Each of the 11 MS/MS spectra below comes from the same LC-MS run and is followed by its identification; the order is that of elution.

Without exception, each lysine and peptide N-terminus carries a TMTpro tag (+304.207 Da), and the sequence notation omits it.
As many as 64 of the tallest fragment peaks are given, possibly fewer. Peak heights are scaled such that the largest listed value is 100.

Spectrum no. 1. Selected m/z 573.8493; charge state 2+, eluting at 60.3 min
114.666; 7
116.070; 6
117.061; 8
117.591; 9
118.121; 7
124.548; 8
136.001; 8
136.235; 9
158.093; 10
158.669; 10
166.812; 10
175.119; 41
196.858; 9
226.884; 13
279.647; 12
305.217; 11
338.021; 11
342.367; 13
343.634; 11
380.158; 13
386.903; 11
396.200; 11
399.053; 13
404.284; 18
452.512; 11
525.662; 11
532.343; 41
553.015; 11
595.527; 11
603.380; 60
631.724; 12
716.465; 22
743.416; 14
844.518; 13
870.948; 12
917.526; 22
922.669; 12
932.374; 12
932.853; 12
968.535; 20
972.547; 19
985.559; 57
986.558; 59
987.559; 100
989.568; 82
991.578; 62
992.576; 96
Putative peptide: VQALQQR
Confidence: strong
Competing matches: n/a
Mods: only the fixed ones
Elemental formula: C43[13C]7H88N14[15N]2O14
Error: -0.1 ppm
Intensity explained: 22%
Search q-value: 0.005
Order not shown by the fragments: none
Peak assignments: y(1) 175.119, y(6) 743.416, b(1) 404.284, b(2) 532.343, b(3) 603.380, b(4) 716.465, b(5) 844.518, y(1)-NH3 158.093, intact tag 305.217

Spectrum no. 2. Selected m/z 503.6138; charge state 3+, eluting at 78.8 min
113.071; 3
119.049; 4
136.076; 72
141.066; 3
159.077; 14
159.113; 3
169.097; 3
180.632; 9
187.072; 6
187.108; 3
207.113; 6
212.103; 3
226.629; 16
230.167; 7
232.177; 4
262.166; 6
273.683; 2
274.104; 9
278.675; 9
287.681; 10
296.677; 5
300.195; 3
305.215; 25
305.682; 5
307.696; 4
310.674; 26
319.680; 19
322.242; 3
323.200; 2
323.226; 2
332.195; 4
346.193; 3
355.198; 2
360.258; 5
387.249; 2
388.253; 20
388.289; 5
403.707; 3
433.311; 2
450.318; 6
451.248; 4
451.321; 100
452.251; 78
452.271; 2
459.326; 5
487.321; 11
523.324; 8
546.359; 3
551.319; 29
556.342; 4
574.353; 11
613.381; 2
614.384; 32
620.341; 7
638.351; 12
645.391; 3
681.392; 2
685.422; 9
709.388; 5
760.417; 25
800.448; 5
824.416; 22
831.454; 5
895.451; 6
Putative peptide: M(+15.99)VSADAYK
Confidence: very strong
Competing matches: n/a
Mods: oxidation on M1
Elemental formula: C54[13C]14H111N11[15N]4O20S
Error: -0.4 ppm
Intensity explained: 71%
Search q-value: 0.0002
From protein: 2',3'-cyclic-nucleotide 3'-phosphodiesterase (Cnp, P16330)
Position in protein: 80-87
Order not shown by the fragments: none
Peak assignments: y(1) 451.321, y(2) 614.384, y(2)²⁺ 307.696, y(3) 685.422, y(4) 800.448, b(1) 452.251, b(2) 551.319, b(3) 638.351, b(4) 709.388, b(5) 824.416, b(6) 895.451, y(1)-H2O 433.311, b(2)-CH4SO 487.321, b(3)-CH4SO 574.353, b(3)-H2O 620.341, b(4)-CH4SO 645.391, b(5)-CH4SO 760.417, b(6)-CH4SO 831.454, a(2) 523.324, a(4) 681.392, int(SA-H2O) 141.066, int(SA) 159.077, int(VS-CO) 159.113, int(VS-H2O) 169.097, int(AD) 187.072, int(VS) 187.108, int(SAD) 274.104, Imm-Y 136.076, intact tag 305.215

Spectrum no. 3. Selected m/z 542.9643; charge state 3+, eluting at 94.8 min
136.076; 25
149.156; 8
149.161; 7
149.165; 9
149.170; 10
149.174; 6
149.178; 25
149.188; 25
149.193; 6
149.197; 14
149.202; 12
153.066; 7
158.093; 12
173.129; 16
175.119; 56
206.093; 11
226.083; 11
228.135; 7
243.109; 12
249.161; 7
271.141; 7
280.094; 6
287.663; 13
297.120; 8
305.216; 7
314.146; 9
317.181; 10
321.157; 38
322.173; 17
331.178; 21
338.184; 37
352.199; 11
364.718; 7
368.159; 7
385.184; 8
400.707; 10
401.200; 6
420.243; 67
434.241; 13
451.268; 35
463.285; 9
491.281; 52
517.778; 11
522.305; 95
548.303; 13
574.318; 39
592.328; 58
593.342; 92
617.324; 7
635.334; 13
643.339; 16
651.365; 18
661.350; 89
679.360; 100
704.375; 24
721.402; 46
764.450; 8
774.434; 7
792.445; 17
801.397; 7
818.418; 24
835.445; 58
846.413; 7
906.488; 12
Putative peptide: DATSLNQAALYR
Confidence: very strong
Competing matches: n/a
Mods: only the fixed ones
Elemental formula: C64[13C]7H116N18[15N]2O23
Error: +0.8 ppm
Intensity explained: 75%
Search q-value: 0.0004
From protein: Peroxisomal multifunctional enzyme type 2 (Hsd17b4, P51660)
Position in protein: 494-505
Order not shown by the fragments: none
Peak assignments: y(1) 175.119, y(2) 338.184, y(3) 451.268, y(4) 522.305, y(5) 593.342, y(6) 721.402, y(7) 835.445, b(1) 420.243, b(2) 491.281, b(3) 592.328, b(4) 679.360, b(5) 792.445, b(6) 906.488, y(1)-NH3 158.093, y(2)-NH3 321.157, y(3)-NH3 434.241, y(6)-NH3 704.375, y(7)-NH3 818.418, b(3)-H2O 574.318, b(4)-H2O 661.350, b(5)-H2O 774.434, a(2) 463.285, a(4) 651.365, a(5) 764.450, int(LN) 228.135, int(NQ) 243.109, int(QAA) 271.141, int(NQA) 314.146, int(NQAA) 385.184, Imm-Y 136.076, intact tag 305.216

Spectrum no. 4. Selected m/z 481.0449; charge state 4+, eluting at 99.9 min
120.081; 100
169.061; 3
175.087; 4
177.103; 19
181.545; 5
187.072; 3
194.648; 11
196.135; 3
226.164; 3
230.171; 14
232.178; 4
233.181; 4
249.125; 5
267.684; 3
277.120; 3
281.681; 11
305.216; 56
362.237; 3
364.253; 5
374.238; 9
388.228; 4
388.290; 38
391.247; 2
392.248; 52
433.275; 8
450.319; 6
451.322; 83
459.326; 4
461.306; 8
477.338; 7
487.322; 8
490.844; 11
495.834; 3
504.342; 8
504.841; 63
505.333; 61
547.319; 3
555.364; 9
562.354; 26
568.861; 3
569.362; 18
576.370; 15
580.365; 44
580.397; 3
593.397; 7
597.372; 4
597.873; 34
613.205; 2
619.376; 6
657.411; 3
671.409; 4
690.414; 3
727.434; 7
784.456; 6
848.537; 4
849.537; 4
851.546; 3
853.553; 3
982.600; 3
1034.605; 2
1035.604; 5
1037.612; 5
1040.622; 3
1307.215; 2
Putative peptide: SIAKEGFEK
Confidence: very strong
Competing matches: n/a
Mods: only the fixed ones
Elemental formula: C69[13C]21H148N14[15N]6O24
Error: +0.2 ppm
Intensity explained: 72%
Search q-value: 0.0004
From protein: 60 kDa heat shock protein, mitochondrial (Hspd1, P63038)
Position in protein: 122-130
Order not shown by the fragments: none
Peak assignments: y(1) 451.322, y(1)²⁺ 226.164, y(2) 580.365, y(3) 727.434, y(4) 784.456, b(1) 392.248, b(2) 505.333, b(3) 576.370, b(4)²⁺ 504.841, b(5)²⁺ 569.362, b(6)²⁺ 597.873, b(7)²⁺ 671.409, y(2)-H2O 562.354, y(2)-H2O²⁺ 281.681, b(2)-H2O 487.322, b(4)-H2O²⁺ 495.834, a(1) 364.253, a(2) 477.338, int(EG-H2O) 169.061, int(EG) 187.072, int(FE-CO) 249.125, int(FE) 277.120, int(KEG) 619.376, int(AKEG) 690.414, Imm-F 120.081, intact tag 305.216

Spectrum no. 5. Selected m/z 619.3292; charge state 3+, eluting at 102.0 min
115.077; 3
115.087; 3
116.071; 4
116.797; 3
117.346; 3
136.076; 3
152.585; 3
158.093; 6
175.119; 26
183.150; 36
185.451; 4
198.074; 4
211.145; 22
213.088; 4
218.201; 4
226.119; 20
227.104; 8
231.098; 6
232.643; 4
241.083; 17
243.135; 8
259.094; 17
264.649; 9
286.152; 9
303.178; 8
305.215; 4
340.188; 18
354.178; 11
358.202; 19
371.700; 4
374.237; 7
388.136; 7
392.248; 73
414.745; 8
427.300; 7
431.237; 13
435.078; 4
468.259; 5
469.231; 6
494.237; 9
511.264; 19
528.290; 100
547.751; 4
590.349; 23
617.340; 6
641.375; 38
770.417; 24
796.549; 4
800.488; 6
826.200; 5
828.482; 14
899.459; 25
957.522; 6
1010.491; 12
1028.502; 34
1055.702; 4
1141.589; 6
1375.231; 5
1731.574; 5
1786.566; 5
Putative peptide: SPEPLEEELPQQR
Confidence: very strong
Competing matches: n/a
Mods: only the fixed ones
Elemental formula: C74[13C]7H131N19[15N]2O28
Error: +0.5 ppm
Intensity explained: 81%
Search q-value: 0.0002
From protein: Large ribosomal subunit protein uL23m (Mrpl23, O35972)
Position in protein: 118-130
Order not shown by the fragments: P2-P4
Peak assignments: y(1) 175.119, y(2) 303.178, y(3) 431.237, y(4) 528.290, y(4)²⁺ 264.649, y(5) 641.375, y(6) 770.417, y(7) 899.459, y(8) 1028.502, y(9) 1141.589, b(1) 392.248, b(5) 828.482, b(6) 957.522, y(1)-NH3 158.093, y(2)-NH3 286.152, y(4)-NH3 511.264, y(8)-H2O 1010.491, a(3) 590.349, a(5) 800.488, int(PL-CO) 183.150, int(PL) 211.145, int(PQ) 226.119, int(PE) 227.104, int(EE-CO) 231.098, int(EE-H2O) 241.083, int(LE) 243.135, int(EE) 259.094, int(EPL) 340.188, int(PQQ) 354.178, int(EEE) 388.136, int(EPLE) 469.231, intact tag 305.215

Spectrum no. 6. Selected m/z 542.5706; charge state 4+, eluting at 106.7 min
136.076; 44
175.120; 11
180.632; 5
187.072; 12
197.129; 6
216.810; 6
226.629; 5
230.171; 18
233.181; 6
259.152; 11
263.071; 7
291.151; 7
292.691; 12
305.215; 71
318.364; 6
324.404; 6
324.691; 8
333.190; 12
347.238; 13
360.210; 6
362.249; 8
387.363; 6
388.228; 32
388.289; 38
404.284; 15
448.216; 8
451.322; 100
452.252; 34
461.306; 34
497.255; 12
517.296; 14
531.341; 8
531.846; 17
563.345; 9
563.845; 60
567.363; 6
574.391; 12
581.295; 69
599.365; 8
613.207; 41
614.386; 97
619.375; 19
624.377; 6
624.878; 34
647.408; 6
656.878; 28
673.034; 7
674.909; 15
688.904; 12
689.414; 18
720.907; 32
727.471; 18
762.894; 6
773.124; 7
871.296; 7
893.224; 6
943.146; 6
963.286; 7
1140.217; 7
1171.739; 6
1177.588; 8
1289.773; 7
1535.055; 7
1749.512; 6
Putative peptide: M(+15.99)ELKADQLYK
Confidence: very strong
Competing matches: n/a
Mods: oxidation on M1
Elemental formula: C79[13C]21H166N16[15N]6O27S
Error: -0.3 ppm
Intensity explained: 52%
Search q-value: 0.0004
Order not shown by the fragments: L3-K4
Peak assignments: y(1) 451.322, y(2) 614.386, y(3) 727.471, b(1) 452.252, b(2) 581.295, b(4)²⁺ 563.845, b(5)²⁺ 599.365, b(6)²⁺ 656.878, b(7)²⁺ 720.907, b(2)-CH4SO 517.296, int(AD) 187.072, int(KAD) 619.375, Imm-Y 136.076, intact tag 305.215

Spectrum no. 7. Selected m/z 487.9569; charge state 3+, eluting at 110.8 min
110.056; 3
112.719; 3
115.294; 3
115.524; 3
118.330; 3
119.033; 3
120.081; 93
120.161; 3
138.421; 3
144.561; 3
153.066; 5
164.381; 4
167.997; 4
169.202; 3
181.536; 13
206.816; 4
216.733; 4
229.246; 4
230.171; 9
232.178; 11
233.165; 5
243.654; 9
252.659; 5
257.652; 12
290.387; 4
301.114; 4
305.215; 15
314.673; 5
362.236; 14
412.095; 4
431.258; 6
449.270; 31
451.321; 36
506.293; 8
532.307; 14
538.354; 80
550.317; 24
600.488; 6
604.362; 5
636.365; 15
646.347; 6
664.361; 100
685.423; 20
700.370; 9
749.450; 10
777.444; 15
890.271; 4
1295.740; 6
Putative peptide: GSTNLFSK
Confidence: very strong
Competing matches: n/a
Mods: only the fixed ones
Elemental formula: C53[13C]14H110N12[15N]4O19
Error: +0.3 ppm
Intensity explained: 74%
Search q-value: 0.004
From protein: MAP/microtubule affinity-regulating kinase 3 (Mark3, Q03141)
Position in protein: 600-607
Order not shown by the fragments: none
Peak assignments: y(1) 451.321, y(2) 538.354, y(3) 685.423, b(1) 362.236, b(2) 449.270, b(3) 550.317, b(4) 664.361, b(5) 777.444, b(2)-H2O 431.258, b(3)-H2O 532.307, b(4)-H2O 646.347, a(4) 636.365, a(5) 749.450, Imm-F 120.081, intact tag 305.215

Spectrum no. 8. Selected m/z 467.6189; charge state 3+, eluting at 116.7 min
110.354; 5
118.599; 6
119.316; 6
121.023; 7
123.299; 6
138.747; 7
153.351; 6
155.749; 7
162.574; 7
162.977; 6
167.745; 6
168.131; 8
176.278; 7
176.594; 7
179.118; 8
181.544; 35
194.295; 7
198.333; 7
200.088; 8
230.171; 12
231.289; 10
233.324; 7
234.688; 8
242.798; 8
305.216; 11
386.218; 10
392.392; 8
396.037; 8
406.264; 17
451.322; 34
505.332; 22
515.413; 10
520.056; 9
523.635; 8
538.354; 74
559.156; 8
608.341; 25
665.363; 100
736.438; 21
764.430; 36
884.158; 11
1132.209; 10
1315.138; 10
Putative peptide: TVCGVVSK
Confidence: very strong
Competing matches: n/a
Mods: only the fixed ones
Elemental formula: C49[13C]14H111N11[15N]4O17S
Error: -0.4 ppm
Intensity explained: 54%
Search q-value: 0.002
From protein: Hexokinase-1 (Hk1, P17710)
Position in protein: 877-884
Order not shown by the fragments: none
Peak assignments: y(1) 451.322, y(2) 538.354, b(1) 406.264, b(2) 505.332, b(3) 608.341, b(4) 665.363, b(5) 764.430, a(5) 736.438, intact tag 305.216

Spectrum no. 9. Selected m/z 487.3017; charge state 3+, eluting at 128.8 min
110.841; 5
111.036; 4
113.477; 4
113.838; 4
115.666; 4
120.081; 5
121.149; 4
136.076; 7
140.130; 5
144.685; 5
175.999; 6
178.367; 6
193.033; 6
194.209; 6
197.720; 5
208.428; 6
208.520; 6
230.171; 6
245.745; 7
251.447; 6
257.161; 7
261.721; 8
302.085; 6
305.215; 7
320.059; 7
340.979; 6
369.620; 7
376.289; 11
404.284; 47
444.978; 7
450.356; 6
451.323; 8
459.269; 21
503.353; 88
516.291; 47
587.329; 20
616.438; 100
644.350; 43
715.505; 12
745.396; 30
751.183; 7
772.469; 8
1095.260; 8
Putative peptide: VVLVTGAGGGLGR
Confidence: very strong
Competing matches: n/a
Mods: only the fixed ones
Elemental formula: C58[13C]7H115N17[15N]2O18
Error: -0.7 ppm
Intensity explained: 69%
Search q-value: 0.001
From protein: Peroxisomal multifunctional enzyme type 2 (Hsd17b4, P51660)
Position in protein: 11-23
Order not shown by the fragments: G9-R13
Peak assignments: y(5) 459.269, y(6) 516.291, y(7) 587.329, y(8) 644.350, y(9) 745.396, b(1) 404.284, b(2) 503.353, b(3) 616.438, b(4) 715.505, a(1) 376.289, intact tag 305.215

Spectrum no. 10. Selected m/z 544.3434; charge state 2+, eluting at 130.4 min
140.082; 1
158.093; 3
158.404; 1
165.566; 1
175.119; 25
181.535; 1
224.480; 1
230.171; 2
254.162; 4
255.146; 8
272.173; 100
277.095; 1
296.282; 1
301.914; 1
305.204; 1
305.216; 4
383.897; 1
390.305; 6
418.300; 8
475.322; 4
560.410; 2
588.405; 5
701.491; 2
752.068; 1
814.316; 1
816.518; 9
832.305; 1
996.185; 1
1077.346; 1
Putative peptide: IGLLDPR
Confidence: very strong
Competing matches: n/a
Mods: only the fixed ones
Elemental formula: C43[13C]7H87N11[15N]2O13
Error: +0.1 ppm
Intensity explained: 90%
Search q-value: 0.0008
From protein: Splicing factor 3A subunit 1 (Sf3a1, Q8K4Z5)
Position in protein: 429-435
Order not shown by the fragments: none
Peak assignments: y(1) 175.119, y(2) 272.173, b(1) 418.300, b(2) 475.322, b(3) 588.405, b(4) 701.491, b(5) 816.518, y(1)-NH3 158.093, y(2)-H2O 254.162, y(2)-NH3 255.146, a(1) 390.305, a(3) 560.410, intact tag 305.216

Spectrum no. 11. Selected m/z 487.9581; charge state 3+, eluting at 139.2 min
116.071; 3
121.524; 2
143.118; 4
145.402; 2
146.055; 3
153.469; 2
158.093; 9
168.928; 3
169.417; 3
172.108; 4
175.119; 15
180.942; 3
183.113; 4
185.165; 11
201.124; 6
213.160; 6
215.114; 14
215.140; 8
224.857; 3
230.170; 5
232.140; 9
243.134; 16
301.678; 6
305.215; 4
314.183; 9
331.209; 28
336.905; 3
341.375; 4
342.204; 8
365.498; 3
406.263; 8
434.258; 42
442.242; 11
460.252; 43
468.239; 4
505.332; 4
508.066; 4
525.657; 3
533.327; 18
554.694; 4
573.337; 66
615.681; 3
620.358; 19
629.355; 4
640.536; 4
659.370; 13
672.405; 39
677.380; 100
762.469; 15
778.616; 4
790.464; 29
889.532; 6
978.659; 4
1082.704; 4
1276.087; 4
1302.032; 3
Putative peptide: EVSGIVLEVGR
Confidence: very strong
Competing matches: n/a
Mods: only the fixed ones
Elemental formula: C58[13C]7H113N15[15N]2O20
Error: +0.1 ppm
Intensity explained: 84%
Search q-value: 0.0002
From protein: Quinone oxidoreductase-like protein 1 (Cryzl1, Q921W4)
Position in protein: 65-75
Order not shown by the fragments: none
Peak assignments: y(1) 175.119, y(2) 232.140, y(3) 331.209, y(4) 460.252, y(5) 573.337, y(6) 672.405, b(1) 434.258, b(2) 533.327, b(3) 620.358, b(4) 677.380, b(5) 790.464, b(6) 889.532, y(1)-NH3 158.093, y(2)-NH3 215.114, y(3)-NH3 314.183, y(4)-H2O 442.242, b(4)-H2O 659.370, a(1) 406.263, a(2) 505.332, a(5) 762.469, int(IV-CO) 185.165, int(IV) 213.160, int(LE-CO) 215.140, int(LE) 243.134, int(VLE) 342.204, intact tag 305.215

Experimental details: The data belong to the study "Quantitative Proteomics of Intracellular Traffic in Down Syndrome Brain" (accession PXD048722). Species: Mus musculus. Conditions of this sample: strain: Ts65Dn x B6C3F1 offspring; material: cerebral cortex synaptic fraction; extract: Triton-insoluble synaptic fraction. Proteins were digested with trypsin. For these measurements the instrument was Orbitrap Fusion.